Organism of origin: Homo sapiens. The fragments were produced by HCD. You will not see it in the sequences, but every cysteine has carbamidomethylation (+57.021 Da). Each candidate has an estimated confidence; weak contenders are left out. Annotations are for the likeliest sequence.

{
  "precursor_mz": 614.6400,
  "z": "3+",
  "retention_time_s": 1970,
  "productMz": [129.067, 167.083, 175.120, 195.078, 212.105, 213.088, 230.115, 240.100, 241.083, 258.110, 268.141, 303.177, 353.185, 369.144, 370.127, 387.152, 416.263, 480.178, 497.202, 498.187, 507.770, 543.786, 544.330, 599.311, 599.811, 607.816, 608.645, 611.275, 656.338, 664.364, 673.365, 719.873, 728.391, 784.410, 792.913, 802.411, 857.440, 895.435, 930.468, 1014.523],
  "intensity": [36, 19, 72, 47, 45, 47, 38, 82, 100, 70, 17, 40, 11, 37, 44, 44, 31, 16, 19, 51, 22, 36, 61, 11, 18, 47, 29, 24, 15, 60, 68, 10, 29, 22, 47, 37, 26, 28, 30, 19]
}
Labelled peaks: {"y1": 175.12, "a2": 230.12, "b2-H2O": 240.10, "b2-NH3": 241.08, "b2": 258.11, "b3-H2O": 369.14, "b3-NH3": 370.13, "b3": 387.15, "b4-H2O": 497.20, "b4-NH3": 498.19, "parent-H2O^3": 608.65, "y5-H2O": 656.34, "y10^2": 664.36, "y11-NH3^2": 719.87, "y11^2": 728.39, "y12^2": 792.91, "y6": 802.41, "y13^2": 857.44, "b7-NH3": 895.44, "y7": 930.47}
Sequences that fit:
* QEEQRQLQQEQLER (prob. 0.90)
* QEEQRQLQEQQLER (prob. 0.05)
The peaks leave doubt about the order of one residue pair.
Modifications: none | Calculated mass: 1840.9028 Da | Matched intensity: 58% | Bond coverage: 7 of 13 | Source protein: Uncharacterized protein KIAA2012 (KIAA2012, Q0VF49) | Position in protein: 1007-1020 | Observed mass: 1840.898 Da | Order not shown by the fragments: R5-L7, Q9-E13